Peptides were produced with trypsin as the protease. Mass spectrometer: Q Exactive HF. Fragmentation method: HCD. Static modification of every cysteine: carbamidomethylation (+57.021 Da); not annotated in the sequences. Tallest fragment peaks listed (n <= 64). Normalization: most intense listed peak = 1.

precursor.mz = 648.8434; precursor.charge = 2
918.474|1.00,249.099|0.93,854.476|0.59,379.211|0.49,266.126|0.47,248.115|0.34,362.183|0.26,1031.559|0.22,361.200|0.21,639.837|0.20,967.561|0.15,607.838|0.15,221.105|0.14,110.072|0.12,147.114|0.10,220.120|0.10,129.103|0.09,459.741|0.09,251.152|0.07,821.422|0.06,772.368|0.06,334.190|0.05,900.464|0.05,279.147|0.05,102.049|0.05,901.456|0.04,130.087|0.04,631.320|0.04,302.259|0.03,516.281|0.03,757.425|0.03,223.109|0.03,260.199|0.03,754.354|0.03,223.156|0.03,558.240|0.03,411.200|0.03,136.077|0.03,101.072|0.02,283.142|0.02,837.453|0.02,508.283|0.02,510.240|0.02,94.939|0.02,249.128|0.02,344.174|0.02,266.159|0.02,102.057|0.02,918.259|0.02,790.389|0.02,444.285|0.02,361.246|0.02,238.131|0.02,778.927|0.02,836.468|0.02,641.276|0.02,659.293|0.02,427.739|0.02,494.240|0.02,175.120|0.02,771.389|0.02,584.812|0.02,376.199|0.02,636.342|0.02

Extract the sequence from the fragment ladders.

A neutral mass of 1295.672 Da follows from the precursor at m/z 648.8434 with charge 2+.

y ions: C-terminus first, starting mass water plus a proton (19.018):
y1 147.114: +128.096 = K
y2 260.199: +113.085 = L/I
y3 361.246: +101.047 = T
y4 508.283: +147.037 = M(+15.99)
y5 636.342: +128.059 = Q
y7 821.422: +185.080 = a gap (could be A + N, or G + Q, in either order)
y8 918.474: +97.052 = P
y9 1031.559: +113.085 = L/I
Mass difference, last y ion to MH+: 265.12 = a gap (could be H + Q, in either order)

b ladder as read from the N-terminus, with a proton (1.007) as the base:
b2 266.126: +265.119 = a gap (could be H + Q, in either order)
b3 379.211: +113.085 = L/I

Result: [gap 265.119]LP[gap 185.080]QM(+15.99)TLK, incomplete where a mass is shown. L is written for L/I.

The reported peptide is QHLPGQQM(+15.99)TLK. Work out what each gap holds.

- QH: calculated 265.117, observed 265.119
- GQ: calculated 185.080, observed 185.080
Peptide mass: 1295.666 Da (calculated).

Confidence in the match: 99%
Assigned peaks: 918.474 (y8+); 249.099 (b2-NH3+); 854.476 (y8-CH4SO+); 379.211 (b3+); 266.126 (b2+); 248.115 (b2-H2O+); 362.183 (b3-NH3+); 1031.559 (y9+); 361.200 (b3-H2O+); 639.837 (p-H2O++); 967.561 (y9-CH4SO+); 110.072 (Imm-H); 147.114 (y1+); 129.103 (y1-H2O+); 459.741 (y8++); 251.152 (int(HL)); 821.422 (y7+); 900.464 (y8-H2O+); 901.456 (y8-NH3+); 130.087 (y1-NH3+); 516.281 (y9++); 757.425 (y7-CH4SO+); 260.199 (y2+); 223.156 (int(HL-CO)); 558.240 (int(PGQQM(+15.99))); 411.200 (int(PGQQ)); 101.072 (a1+); 283.142 (int(PGQ)); 508.283 (y4+); 510.240 (b9-H2O++); 444.285 (y4-CH4SO+); 361.246 (y3+); 238.131 (a2+); 427.739 (y8-CH4SO++); 771.389 (b7-H2O+); 584.812 (y10++); 636.342 (y5+)